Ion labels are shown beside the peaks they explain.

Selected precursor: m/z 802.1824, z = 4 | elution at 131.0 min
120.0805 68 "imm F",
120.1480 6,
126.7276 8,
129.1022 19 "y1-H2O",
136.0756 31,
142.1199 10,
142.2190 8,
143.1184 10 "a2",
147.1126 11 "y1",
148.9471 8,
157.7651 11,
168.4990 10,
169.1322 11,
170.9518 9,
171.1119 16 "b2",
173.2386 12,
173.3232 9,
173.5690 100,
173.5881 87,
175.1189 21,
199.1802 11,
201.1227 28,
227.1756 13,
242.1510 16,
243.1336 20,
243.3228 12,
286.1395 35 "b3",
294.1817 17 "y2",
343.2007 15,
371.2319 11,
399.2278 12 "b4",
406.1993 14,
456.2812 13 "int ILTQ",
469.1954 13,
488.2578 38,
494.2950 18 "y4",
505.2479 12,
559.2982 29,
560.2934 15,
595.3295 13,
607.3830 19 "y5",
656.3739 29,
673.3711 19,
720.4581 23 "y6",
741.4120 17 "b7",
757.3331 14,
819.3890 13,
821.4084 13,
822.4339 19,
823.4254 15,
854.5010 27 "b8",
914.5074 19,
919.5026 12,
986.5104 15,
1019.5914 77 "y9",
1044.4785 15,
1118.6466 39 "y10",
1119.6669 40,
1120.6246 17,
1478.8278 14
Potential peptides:
#1 VADILTQLLQTDDSAEFNLVNNALLSIFK (prob. 90%)
Monoisotopic mass: 3204.6918 Da
Intensity explained: 33%
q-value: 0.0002
Source protein: Apoptosis inhibitor 5 (Api5, O35841)
Protein positions: 98-126
Residues the ladder does not order: V1-A2, L5-Q7, L9-L19, N21-A23, S26-I27

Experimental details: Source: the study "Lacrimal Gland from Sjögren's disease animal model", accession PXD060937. Derived from Mus musculus. The sample: material: lacrimal gland; strain: NOR/LtJ (NOD-derived); health: Sjögren's disease model (dry eye); time: 38 weeks of age; extract: urea lysate, S-Trap tryptic digest. Enzyme: trypsin. Acquisition: HCD on Orbitrap Fusion ETD.